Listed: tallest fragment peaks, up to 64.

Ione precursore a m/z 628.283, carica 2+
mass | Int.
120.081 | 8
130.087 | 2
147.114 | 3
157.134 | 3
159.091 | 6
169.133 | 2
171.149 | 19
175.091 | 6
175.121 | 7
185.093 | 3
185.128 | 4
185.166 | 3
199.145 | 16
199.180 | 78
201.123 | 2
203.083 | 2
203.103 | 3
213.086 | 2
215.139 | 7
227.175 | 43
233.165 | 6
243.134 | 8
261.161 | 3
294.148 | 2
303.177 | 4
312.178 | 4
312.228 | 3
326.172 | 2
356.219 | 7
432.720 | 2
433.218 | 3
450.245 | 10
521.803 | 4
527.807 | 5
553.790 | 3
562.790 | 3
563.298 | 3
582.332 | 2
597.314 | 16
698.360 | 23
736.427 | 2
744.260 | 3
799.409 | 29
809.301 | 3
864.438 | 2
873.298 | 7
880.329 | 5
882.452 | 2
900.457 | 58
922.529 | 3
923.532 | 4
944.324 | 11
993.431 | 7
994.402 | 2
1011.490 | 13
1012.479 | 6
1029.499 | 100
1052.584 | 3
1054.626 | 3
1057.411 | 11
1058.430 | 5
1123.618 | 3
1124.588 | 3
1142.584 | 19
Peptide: VVLAEDC[Methylthio]WM[Oxidation]K
Match probability: 90%
Formula: C54H86N12O16S3; Theoretical neutral mass: 1254.5447 Da; Share of listed intensity explained: 14%; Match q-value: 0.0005; Protein match: Guanidino acid hydrolase, mitochondrial (Agmat, Q0D2L3); Position in protein: 245-254; Observed mass: 1254.551 Da
Matched peaks: 130.087 [y1-NH3] | 147.114 [y1] | 159.091 [immonium W] | 171.149 [a2] | 199.145 [b2] | 294.148 [y2] | 312.228 [b3] | 744.260 [y5] | 809.301 [y6-CH4SO] | 873.298 [y6] | 944.324 [y7] | 1057.411 [y8]

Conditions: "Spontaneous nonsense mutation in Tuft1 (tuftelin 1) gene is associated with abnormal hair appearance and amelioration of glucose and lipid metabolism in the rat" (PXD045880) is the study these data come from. The sample was sourced from Rattus norvegicus. Sample conditions: strain: BXH6 recombinant inbred; material: liver; genotype: Tuft1 nonsense mutant. Proteolysis was carried out with trypsin. These are HCD spectra acquired on Orbitrap Exploris 480.